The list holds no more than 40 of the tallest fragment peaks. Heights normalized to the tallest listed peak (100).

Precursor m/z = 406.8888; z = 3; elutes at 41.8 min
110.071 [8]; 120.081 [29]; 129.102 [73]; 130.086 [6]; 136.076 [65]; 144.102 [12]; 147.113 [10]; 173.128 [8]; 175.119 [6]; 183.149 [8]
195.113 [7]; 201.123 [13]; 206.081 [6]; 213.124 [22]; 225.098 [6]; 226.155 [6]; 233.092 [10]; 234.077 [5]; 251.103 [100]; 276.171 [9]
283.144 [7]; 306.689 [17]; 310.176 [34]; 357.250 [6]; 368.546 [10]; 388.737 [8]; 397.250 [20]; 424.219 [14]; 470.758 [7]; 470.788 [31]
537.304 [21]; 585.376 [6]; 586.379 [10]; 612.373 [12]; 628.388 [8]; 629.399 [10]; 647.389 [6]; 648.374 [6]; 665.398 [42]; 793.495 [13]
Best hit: DYFKKLNYK
Confidence: 99%
Modified residues: none | Formula: C59H87N13O15 | Calculated mass: 1217.6445 Da | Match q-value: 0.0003 | Protein's organism: Homo sapiens | Observed mass: 1217.645 Da
Annotation:
- immonium F, 120.081
- y1-H2O, 129.102
- y1-NH3, 130.086
- immonium Y, 136.076
- y1, 147.113
- a2, 251.103
- int. FK, 276.171
- y2, 310.176
- y8³⁺, 368.546
- y6-NH3²⁺, 388.737
- y6²⁺, 397.250
- y3, 424.219
- y7²⁺, 470.788
- y4, 537.304
- y5-NH3, 648.374
- y5, 665.398
- y6, 793.495

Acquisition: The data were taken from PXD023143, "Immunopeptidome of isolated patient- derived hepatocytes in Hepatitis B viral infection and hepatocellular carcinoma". The material is from Homo sapiens. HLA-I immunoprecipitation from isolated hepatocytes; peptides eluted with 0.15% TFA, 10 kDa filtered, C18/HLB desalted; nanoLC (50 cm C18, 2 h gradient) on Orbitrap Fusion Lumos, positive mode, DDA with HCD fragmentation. Experimental condition: extract: HLA-I bound peptides (immunoprecipitation). Enzyme: none (no digestion step). Acquisition: HCD on Orbitrap Fusion Lumos.